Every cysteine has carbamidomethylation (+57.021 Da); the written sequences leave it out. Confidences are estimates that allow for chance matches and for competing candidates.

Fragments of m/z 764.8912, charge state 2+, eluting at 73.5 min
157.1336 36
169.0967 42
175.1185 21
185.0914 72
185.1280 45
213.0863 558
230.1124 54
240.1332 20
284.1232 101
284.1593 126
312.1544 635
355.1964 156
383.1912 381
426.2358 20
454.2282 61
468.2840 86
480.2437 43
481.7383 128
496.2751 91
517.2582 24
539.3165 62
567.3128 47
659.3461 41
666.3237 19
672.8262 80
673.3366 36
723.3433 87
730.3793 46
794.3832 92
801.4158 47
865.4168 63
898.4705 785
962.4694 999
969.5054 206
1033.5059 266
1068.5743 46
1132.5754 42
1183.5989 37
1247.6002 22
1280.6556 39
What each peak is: 175.1185 -> y1 +R; 666.3237 -> y6; 723.3433 -> y7 +G; 794.3832 -> y8 +A; 865.4168 -> y9 +A; 962.4694 -> y10 +P; 481.7383 -> y10++; 1033.5059 -> y11 +A; 517.2582 -> y11++; 1132.5754 -> y12 +V; 1247.6002 -> y13 +D; 672.8262 -> y14++ +P; 185.1280 -> b2 +LA; 496.2751 -> b5 +PDV; 567.3128 -> b6 +A; 659.3461 -> y7-CH4SO; 730.3793 -> y8-CH4SO; 801.4158 -> y9-CH4SO; 898.4705 -> y10-CH4SO; 969.5054 -> y11-CH4SO; 1068.5743 -> y12-CH4SO; 1183.5989 -> y13-CH4SO; 1280.6556 -> y14-CH4SO; 157.1336 -> a2; 468.2840 -> a5; 539.3165 -> a6; 240.1332 -> int APA; 284.1232 -> int APD; 312.1544 -> int PDV; 383.1912 -> int APDV; 480.2437 -> int PDVAP
Candidate sequences:
  LAPDVAPAAGSGM[Oxidation]SLR: 99%
Modified residues: oxidation on M13
Theoretical neutral mass: 1527.7715 Da
Precursor error: -2.4 ppm
Explained intensity: 80%
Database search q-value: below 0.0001
Species: Pseudomonas aeruginosa
Precursor neutral mass: 1527.768 Da
Order taken from the database: L1-A2, S11-L15

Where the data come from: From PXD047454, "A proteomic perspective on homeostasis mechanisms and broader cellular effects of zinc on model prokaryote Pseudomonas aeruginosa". Material from Pseudomonas aeruginosa PAO1 was analysed. Sample conditions: material: cells; medium: M9 minimal medium; time: 16 h (mid-log phase). Protease for the digest: trypsin. Spectra from Q Exactive.